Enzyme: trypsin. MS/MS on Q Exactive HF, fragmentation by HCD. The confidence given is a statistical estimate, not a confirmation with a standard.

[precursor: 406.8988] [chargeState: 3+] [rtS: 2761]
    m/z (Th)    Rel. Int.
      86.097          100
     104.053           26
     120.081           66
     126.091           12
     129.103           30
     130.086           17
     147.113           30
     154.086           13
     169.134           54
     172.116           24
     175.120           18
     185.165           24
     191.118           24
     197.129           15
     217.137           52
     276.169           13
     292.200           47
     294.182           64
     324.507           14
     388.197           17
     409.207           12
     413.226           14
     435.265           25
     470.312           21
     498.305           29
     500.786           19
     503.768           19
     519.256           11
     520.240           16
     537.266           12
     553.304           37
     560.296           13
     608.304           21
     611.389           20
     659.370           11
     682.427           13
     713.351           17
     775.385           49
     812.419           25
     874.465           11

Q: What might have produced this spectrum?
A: LVREIAQDFK [99%]

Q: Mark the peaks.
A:
y1 147.113
y2 294.182
y3 409.207
y4 537.266
y5 608.304
y8(2+) 503.768
y9(2+) 553.304
b4 498.305
b5 611.389
b6 682.427
y1-H2O 129.103
y1-NH3 130.086
y2-H2O 276.169
y4-H2O 519.256
y4-NH3 520.240
a2 185.165
a4 470.312
immonium L/I 86.097
immonium F 120.081

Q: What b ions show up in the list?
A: b4, b5 and b6.

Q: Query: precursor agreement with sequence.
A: The m/z calculates to 406.8996, so the error is -1.8 ppm.

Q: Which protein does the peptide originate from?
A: Histone H3.3 (H3-3A, P84243), residues 71 to 80; number of other genes with the same peptide: 2.

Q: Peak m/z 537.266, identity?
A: For m/z 537.266, the assignment is y4: the last 4 residues (QDFK), charge 1+.